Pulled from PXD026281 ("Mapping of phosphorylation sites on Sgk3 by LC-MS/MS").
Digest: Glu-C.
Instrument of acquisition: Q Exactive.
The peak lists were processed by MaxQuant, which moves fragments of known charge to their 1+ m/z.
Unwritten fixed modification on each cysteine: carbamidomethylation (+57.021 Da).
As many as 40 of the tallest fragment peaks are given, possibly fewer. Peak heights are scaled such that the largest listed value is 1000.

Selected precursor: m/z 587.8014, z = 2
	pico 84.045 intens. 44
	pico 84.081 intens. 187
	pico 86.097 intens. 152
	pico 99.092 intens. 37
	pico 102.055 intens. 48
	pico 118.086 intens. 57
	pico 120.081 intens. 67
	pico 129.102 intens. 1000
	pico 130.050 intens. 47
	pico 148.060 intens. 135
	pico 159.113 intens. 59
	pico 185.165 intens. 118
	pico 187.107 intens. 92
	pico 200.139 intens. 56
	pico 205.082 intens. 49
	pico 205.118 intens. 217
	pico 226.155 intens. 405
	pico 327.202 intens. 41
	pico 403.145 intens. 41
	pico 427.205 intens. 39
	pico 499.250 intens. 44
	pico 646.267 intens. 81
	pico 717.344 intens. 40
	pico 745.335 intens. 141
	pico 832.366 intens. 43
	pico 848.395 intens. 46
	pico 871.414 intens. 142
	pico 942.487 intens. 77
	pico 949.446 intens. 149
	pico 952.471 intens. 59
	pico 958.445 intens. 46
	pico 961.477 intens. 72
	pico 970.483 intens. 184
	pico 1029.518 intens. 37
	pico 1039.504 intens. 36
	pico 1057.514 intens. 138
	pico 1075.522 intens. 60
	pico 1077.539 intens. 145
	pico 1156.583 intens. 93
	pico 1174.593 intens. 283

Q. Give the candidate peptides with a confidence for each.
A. PKTGDEKDVSV (confidence 99%)

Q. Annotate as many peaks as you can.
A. imm. E-H2O at 84.045; imm. K-NH3 at 84.081; imm. E at 102.055; y1 at 118.086; y2-H2O at 187.107; y2 at 205.118; b2 at 226.155; b3 at 327.202; int. TGDE at 403.145; b8-H2O(2+) at 427.205; b5 at 499.250; y8 at 848.395; b8 at 871.414; a9 at 942.487; y9 at 949.446; b9-H2O at 952.471; b9 at 970.483; a10 at 1029.518; b10-H2O at 1039.504; b10 at 1057.514; y10 at 1077.539; precursor at 1174.593

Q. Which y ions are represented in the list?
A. y1, y2, y8, y9 and y10.

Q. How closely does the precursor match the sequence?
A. Calculated m/z 587.8011 implies an error of +0.4 ppm.

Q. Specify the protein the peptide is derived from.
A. Hsp90 co-chaperone Cdc37 (CDC37, Q16543), residues 368 to 378.